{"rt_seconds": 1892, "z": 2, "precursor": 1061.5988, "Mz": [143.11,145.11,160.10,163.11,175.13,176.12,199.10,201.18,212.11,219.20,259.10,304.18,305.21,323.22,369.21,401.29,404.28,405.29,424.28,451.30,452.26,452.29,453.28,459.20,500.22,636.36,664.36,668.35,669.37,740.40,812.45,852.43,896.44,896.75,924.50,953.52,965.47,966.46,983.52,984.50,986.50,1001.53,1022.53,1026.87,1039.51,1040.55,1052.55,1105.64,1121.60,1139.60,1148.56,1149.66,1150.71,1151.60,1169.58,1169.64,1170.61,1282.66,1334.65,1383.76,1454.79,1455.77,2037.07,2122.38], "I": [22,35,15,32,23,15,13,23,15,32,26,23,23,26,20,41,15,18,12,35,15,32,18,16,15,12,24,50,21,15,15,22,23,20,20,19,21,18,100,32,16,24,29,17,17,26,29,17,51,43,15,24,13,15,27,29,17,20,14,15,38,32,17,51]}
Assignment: [iTRAQ8plex]-FTDATISVPNQGADLIR, probability 90%
Modifications: an iTRAQ 8-plex tag on the N-terminus | Precursor error: +21.6 ppm | Backbone bonds with an ion: 7 of 16 | Order taken from the database: T2-D3, T5-I6, P9-D14, L15-R17
Fragment matches:
intact tag	305.21
y3	401.29
a1	424.28
b1	452.29
b3	668.35
b6	953.52
y9	983.52
b7-H2O	1022.53
b7	1040.55
prec-H2O 2+	1052.55
b8-H2O	1121.60
y11-H2O	1151.60
y11	1169.64
y13	1383.76
y14	1454.79

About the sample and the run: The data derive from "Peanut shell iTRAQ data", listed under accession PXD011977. Organism of origin: Arachis hypogaea. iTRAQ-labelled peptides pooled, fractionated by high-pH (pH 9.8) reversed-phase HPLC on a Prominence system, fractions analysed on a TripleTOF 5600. Recorded for this sample: run type: fraction series; material: shell; extract: high-pH reversed-phase peptide fraction; itraq channels: mixed treatment conditions. The protein sample was treated with trypsin for digestion. MS used: TripleTOF 5600.